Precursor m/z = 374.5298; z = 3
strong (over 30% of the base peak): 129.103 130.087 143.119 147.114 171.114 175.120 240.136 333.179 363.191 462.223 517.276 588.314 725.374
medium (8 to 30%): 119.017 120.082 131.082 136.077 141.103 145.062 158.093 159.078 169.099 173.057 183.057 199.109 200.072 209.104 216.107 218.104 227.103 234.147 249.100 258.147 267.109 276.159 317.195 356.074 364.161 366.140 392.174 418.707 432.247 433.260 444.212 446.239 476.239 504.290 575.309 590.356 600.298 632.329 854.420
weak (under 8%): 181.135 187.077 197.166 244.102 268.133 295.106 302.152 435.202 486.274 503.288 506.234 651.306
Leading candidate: VAPEHAAEAAR
ID confidence: 0.99
Theoretical neutral mass: 1120.5625 Da; Intensity explained: 37%; Bonds covered: 8 of 10; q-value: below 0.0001
Ions assigned: {"175.120": "y1", "317.195": "y3", "446.239": "y4", "517.276": "y5", "588.314": "y6", "725.374": "y7", "363.191": "y7++", "854.420": "y8", "476.239": "y9++", "171.114": "b2", "158.093": "y1-NH3", "418.707": "y8-H2O++", "143.119": "a2", "364.161": "internal-PEH", "435.202": "internal-APEH"}

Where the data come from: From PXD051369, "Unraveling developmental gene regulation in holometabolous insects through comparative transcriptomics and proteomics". Source organism: Bombyx mori. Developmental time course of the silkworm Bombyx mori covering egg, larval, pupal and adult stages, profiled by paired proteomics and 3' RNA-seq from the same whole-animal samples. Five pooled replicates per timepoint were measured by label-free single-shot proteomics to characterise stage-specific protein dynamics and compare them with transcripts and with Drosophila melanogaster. Experimental condition: material: whole animal; time: egg, freshly laid (white); stage: egg. The peptides result from digestion with trypsin. Peptides were fragmented with HCD and the spectra were recorded on Orbitrap Exploris 480.